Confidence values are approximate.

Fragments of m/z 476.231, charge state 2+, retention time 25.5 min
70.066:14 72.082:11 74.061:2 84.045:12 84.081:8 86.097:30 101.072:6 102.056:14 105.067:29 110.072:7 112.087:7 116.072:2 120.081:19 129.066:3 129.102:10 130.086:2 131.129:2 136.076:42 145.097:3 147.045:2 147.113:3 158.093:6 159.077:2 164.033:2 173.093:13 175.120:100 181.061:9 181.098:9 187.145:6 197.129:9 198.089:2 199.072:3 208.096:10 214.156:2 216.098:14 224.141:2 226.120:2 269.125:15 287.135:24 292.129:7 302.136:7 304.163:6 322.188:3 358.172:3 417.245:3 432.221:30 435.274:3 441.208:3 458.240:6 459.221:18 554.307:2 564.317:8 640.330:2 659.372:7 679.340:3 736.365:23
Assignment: SANDELFR
Estimated probability: 0.99
Could also be: none close
Chemical formula: C40H62N12O15; Neutral mass: 950.447 Da
Peak identities:
84.045  imm(E-H2O)
86.097  imm(L/I)
102.056  imm(E)
112.087  imm(R-NH3)
120.081  imm(F)
158.093  y1-NH3
159.077  b2
175.120  y1
322.188  y2
435.274  y3
564.317  y4
679.340  y5

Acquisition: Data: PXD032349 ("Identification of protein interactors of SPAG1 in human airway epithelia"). Species of origin: Homo sapiens. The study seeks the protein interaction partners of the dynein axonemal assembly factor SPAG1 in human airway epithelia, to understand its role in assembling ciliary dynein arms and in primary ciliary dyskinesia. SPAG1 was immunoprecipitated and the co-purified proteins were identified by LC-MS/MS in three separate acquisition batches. Protein cleavage by trypsin. Fragmentation was carried out by HCD, with Q Exactive HF as the instrument.